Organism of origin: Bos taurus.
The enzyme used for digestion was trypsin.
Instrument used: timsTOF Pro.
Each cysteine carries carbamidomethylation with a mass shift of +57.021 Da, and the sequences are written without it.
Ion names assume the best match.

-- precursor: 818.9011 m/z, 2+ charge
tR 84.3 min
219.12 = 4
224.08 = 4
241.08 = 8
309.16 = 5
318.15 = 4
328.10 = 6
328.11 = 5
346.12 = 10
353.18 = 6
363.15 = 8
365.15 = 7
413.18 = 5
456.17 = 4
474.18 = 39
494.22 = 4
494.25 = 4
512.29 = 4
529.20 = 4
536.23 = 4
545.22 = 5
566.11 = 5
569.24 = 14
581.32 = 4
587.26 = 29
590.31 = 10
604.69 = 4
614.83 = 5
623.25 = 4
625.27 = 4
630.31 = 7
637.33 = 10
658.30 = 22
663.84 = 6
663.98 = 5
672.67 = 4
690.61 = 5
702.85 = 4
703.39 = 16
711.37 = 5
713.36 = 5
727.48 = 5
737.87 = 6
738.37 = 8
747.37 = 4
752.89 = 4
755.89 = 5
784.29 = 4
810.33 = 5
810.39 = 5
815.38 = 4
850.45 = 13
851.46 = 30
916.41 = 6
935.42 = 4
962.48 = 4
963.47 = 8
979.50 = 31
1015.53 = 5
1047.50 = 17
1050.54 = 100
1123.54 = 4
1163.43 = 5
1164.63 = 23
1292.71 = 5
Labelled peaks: 1050.54 -> y9, 474.18 -> b4, 979.50 -> y8, 587.26 -> b5, 658.30 -> b6, 1047.50 -> b9, 703.39 -> y6, 850.45 -> y7, 590.31 -> y5, 346.12 -> b3, 637.33 -> y11-H2O++, 630.31 -> a6, 916.41 -> b8-H2O, 328.11 -> b3-H2O, 810.39 -> precursor-NH3++, 752.89 -> y13-NH3++, 962.48 -> y8-NH3, 456.17 -> b4-H2O
Leading candidate: DTEQIAEFLEQSVK
Probability: 99%
PTMs: none; Chemical formula: C71H113N17O27; Theoretical neutral mass: 1635.7992 Da; Cleavages seen: 7 of 13; From protein: DNA ligase (LIG1, A0A3S5ZPU0); Protein positions: 852-865; Protein's organism: Bos taurus; Order not fixed by the main ion series: D1-E3, E10-K14